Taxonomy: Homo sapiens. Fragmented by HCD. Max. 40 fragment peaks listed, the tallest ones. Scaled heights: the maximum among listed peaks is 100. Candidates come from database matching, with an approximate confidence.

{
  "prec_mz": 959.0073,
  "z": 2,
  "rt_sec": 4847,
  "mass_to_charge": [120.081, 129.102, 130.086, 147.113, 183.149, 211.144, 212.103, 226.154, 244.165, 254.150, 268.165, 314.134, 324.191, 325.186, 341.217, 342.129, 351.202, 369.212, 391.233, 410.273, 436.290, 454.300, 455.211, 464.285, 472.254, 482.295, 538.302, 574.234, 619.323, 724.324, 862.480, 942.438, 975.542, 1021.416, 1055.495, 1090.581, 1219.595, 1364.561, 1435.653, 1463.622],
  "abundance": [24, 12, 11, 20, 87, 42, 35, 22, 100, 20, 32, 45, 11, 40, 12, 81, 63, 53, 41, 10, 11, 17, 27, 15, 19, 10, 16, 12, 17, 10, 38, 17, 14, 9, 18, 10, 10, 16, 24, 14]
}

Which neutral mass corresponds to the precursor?
Evaluating 2 × (m/z − 1.00728) gives 1916.000 Da.

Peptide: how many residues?
Its length is 17 residues.

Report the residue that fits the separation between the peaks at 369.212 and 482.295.
gap=113.083; residue=leucine or isoleucine (L/I); residue mass=113.084

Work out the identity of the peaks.
y2 = 244.165 | a2 = 183.149 | b4-H2O = 351.202 | b4 = 369.212 | b2 = 211.144 | y3 = 391.233 | internal-LPN = 325.186 | y7 = 862.480 | internal-PN = 212.103 | b3 = 268.165 | internal-EDLP = 455.211 | imm F = 120.081 | y2-H2O = 226.154 | y1 = 147.113 | internal-PNLF = 472.254 | internal-PNLFF = 619.323 | a5 = 454.300 | b9 = 942.438 | y4 = 538.302 | b5-H2O = 464.285 | y1-H2O = 129.102 | a4 = 341.217 | y1-NH3 = 130.086 | b5 = 482.295 | y9 = 1090.581

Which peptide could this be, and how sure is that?
PLGTISEEDLPNLFFPK, probability 99%

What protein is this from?
Olfactomedin-like protein 1 (OLFML1, Q6UWY5), residues 347 to 363.

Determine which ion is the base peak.
mz=244.165; ion=y2; description=the last 2 residues (PK), charge 1+

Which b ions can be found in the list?
b2, b3, b4, b5 and b9.